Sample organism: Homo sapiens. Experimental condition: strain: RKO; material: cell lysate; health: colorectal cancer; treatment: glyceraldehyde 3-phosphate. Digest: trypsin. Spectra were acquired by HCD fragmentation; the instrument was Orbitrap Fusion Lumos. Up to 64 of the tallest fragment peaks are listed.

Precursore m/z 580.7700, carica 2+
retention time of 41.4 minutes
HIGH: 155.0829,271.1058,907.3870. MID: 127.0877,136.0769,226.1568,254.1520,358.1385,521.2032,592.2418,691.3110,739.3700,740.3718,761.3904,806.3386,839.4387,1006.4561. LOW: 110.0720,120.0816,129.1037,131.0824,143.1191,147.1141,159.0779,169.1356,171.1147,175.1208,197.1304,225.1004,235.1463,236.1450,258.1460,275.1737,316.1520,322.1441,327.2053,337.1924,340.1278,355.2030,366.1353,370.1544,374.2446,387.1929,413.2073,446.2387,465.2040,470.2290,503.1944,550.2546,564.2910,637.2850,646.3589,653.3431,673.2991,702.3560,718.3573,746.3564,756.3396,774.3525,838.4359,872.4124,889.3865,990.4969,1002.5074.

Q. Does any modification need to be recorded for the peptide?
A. No, none.

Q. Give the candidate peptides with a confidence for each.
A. GPVTDVAYSHD
Chance of being right: 0.99

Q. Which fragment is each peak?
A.
271.1058: y2
358.1385: y3
521.2032: y4
592.2418: y5
691.3110: y6
806.3386: y7
907.3870: y8
1006.4561: y9
155.0829: b2
254.1520: b3
355.2030: b4
470.2290: b5
340.1278: y3-18
503.1944: y4-18
673.2991: y6-18
337.1924: b4-18
127.0877: a2
226.1568: a3
327.2053: a4
143.1191: int VA-28
169.1356: int PV-28
171.1147: int VA
197.1304: int PV
225.1004: int SH
316.1520: int VTD
322.1441: int AYS
387.1929: int TDVA
413.2073: int PVTD
110.0720: immonium H
136.0769: immonium Y

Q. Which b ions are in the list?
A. b2, b3, b4 and b5.